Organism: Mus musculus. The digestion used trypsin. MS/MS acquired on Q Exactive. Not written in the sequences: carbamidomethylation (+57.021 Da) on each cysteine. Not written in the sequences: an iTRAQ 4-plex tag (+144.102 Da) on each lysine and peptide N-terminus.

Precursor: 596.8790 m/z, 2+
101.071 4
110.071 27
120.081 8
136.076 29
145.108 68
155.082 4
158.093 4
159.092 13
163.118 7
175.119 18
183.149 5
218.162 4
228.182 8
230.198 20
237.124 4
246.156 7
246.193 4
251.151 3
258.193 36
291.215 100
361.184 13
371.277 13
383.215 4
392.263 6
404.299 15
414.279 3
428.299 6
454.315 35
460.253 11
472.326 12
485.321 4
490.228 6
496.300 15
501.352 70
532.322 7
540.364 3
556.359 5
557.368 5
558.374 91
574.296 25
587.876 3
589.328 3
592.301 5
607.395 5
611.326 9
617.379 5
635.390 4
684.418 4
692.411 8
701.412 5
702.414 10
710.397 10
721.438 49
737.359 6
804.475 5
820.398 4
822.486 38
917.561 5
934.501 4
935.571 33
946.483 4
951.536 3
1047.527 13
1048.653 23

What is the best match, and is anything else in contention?
ILTYGPLK
Confidence: confident

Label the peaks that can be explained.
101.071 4 ?
110.071 27 ?
120.081 8 ?
136.076 29 Y immonium
145.108 68 whole tag
155.082 4 internal GP
158.093 4 ?
159.092 13 ?
163.118 7 ?
175.119 18 ?
183.149 5 ?
218.162 4 ?
228.182 8 ?
230.198 20 a1
237.124 4 ?
246.156 7 ?
246.193 4 ?
251.151 3 ?
258.193 36 b1
291.215 100 y1
361.184 13 ?
371.277 13 b2
383.215 4 ?
392.263 6 ?
404.299 15 y2
414.279 3 ?
428.299 6 ?
454.315 35 b3-H2O
460.253 11 ?
472.326 12 b3
485.321 4 ?
490.228 6 ?
496.300 15 ?
501.352 70 y3
532.322 7 ?
540.364 3 y4-H2O
556.359 5 ?
557.368 5 ?
558.374 91 y4
574.296 25 ?
587.876 3 precursor-H2O 2+
589.328 3 ?
592.301 5 ?
607.395 5 a4
611.326 9 ?
617.379 5 b4-H2O
635.390 4 b4
684.418 4 ?
692.411 8 b5
701.412 5 ?
702.414 10 ?
710.397 10 ?
721.438 49 y5
737.359 6 ?
804.475 5 y6-H2O
820.398 4 ?
822.486 38 y6
917.561 5 y7-H2O
934.501 4 ?
935.571 33 y7
946.483 4 ?
951.536 3 ?
1047.527 13 ?
1048.653 23 ?

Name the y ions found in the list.
y1, y2, y3, y4, y5, y6 and y7.

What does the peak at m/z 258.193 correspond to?
Ion: b1. m/z: 258.193. Corresponds to the first residue (I), charge 1+.

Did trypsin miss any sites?
No missed cleavages.

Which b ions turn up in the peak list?
b1, b2, b3, b4 and b5.